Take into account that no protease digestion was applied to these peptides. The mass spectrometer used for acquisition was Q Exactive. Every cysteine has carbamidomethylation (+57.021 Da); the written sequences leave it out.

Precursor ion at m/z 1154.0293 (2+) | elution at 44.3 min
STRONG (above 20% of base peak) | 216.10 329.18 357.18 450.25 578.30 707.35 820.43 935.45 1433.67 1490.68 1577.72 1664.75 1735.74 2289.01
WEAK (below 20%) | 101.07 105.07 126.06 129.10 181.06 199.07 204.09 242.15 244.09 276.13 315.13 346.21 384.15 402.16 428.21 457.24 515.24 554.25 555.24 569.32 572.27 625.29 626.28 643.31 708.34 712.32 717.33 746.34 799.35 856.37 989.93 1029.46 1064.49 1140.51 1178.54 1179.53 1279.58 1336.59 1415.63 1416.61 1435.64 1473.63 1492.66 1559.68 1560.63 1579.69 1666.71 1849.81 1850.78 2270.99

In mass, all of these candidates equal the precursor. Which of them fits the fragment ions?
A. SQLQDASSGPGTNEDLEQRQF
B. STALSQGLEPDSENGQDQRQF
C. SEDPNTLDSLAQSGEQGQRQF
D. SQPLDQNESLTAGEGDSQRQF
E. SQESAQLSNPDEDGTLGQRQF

A fits best.

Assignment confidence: 99%
Matched peaks: y3 at 450.25; y4 at 578.30; y5 at 707.35; y6 at 820.43; y7 at 935.45; y8 at 1064.49; y9 at 1178.54; y10 at 1279.58; y11 at 1336.59; y12 at 1433.67; y12 2+ at 717.33; y13 at 1490.68; y14 at 1577.72; y15 at 1664.75; y18 2+ at 989.93; b2 at 216.10; b3 at 329.18; b4 at 457.24; b5 at 572.27; b6 at 643.31; y2-H2O at 276.13; y12-H2O at 1415.63; y12-H2O 2+ at 708.34; y14-H2O at 1559.68; b2-NH3 at 199.07; b5-H2O at 554.25; b5-NH3 at 555.24; b6-H2O at 625.29; b6-NH3 at 626.28; b7-H2O at 712.32; b8-H2O at 799.35; b9-H2O at 856.37; internal QL at 242.15; internal QD at 244.09; internal QDA at 315.13; internal LQD at 357.18; internal QDAS at 402.16; internal LQDA at 428.21; imm. Q at 101.07